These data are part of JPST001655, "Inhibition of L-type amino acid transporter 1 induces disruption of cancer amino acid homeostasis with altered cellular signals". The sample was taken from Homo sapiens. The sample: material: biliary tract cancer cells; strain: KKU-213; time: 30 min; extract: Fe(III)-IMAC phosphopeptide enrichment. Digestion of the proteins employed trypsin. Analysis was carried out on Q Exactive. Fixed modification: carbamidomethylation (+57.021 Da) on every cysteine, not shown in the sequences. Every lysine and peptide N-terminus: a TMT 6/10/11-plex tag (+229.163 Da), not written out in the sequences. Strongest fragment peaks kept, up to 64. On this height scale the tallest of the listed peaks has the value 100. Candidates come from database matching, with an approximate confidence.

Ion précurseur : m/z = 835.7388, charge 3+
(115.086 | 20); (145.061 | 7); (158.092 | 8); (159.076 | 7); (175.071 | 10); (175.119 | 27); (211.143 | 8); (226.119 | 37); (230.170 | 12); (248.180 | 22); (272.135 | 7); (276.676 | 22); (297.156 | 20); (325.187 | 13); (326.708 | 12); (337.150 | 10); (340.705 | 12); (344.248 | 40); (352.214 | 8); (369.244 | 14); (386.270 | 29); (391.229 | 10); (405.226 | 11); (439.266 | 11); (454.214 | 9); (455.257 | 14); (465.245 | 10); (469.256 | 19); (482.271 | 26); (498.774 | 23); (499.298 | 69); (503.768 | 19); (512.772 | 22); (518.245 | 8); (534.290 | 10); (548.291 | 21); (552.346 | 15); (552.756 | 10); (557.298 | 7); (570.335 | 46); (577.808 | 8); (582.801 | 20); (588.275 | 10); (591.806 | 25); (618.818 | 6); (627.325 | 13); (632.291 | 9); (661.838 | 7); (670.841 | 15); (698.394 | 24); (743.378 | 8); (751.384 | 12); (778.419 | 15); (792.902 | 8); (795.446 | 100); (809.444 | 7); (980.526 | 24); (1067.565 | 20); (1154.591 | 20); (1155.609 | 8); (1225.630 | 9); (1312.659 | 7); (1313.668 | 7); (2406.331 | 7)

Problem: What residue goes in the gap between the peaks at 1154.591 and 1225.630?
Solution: The step is 71.039; alanine (A) has residue mass 71.037 and matches it.

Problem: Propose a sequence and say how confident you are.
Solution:
  RPS[+79.9663]QEQSASASSGQPQAPLNR (99%)

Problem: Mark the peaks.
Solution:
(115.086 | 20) n/a; (145.061 | 7) internal SG; (158.092 | 8) y1-NH3+; (159.076 | 7) internal SA; (175.071 | 10) internal SS; (175.119 | 27) y1+; (211.143 | 8) internal PL; (226.119 | 37) internal QP; (230.170 | 12) whole tag; (248.180 | 22) n/a; (272.135 | 7) y2-NH3+; (276.676 | 22) b3-H3PO4++; (297.156 | 20) internal PQA; (325.187 | 13) internal PLN; (326.708 | 12) n/a; (337.150 | 10) n/a; (340.705 | 12) b4-H3PO4++; (344.248 | 40) n/a; (352.214 | 8) n/a; (369.244 | 14) n/a; (386.270 | 29) b1+; (391.229 | 10) n/a; (405.226 | 11) b5-H3PO4++; (439.266 | 11) n/a; (454.214 | 9) b5++; (455.257 | 14) n/a; (465.245 | 10) n/a; (469.256 | 19) b6-H3PO4++; (482.271 | 26) y4-NH3+; (498.774 | 23) n/a; (499.298 | 69) y4+; (503.768 | 19) n/a; (512.772 | 22) b7-H3PO4++; (518.245 | 8) b6++; (534.290 | 10) n/a; (548.291 | 21) b8-H3PO4++; (552.346 | 15) b3-H3PO4+; (552.756 | 10) b7-H2O++; (557.298 | 7) n/a; (570.335 | 46) y5+; (577.808 | 8) n/a; (582.801 | 20) n/a; (588.275 | 10) b8-H2O++; (591.806 | 25) b9-H3PO4++; (618.818 | 6) n/a; (627.325 | 13) b10-H3PO4++; (632.291 | 9) n/a; (661.838 | 7) n/a; (670.841 | 15) b11-H3PO4++; (698.394 | 24) y6+; (743.378 | 8) n/a; (751.384 | 12) n/a; (778.419 | 15) y7-NH3+; (792.902 | 8) n/a; (795.446 | 100) y7+; (809.444 | 7) b5-H3PO4+; (980.526 | 24) y9+; (1067.565 | 20) y10+; (1154.591 | 20) y11+; (1155.609 | 8) n/a; (1225.630 | 9) y12+; (1312.659 | 7) y13+; (1313.668 | 7) y13+ isotope; (2406.331 | 7) n/a

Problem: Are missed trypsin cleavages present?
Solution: No.

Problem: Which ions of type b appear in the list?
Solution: b1, b5 and b6.

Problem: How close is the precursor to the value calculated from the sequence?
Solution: Calculated m/z 835.7397 implies an error of -1.0 ppm.

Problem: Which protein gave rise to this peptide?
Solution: FK506-binding protein 15 (FKBP15, Q5T1M5), residues 954 to 974.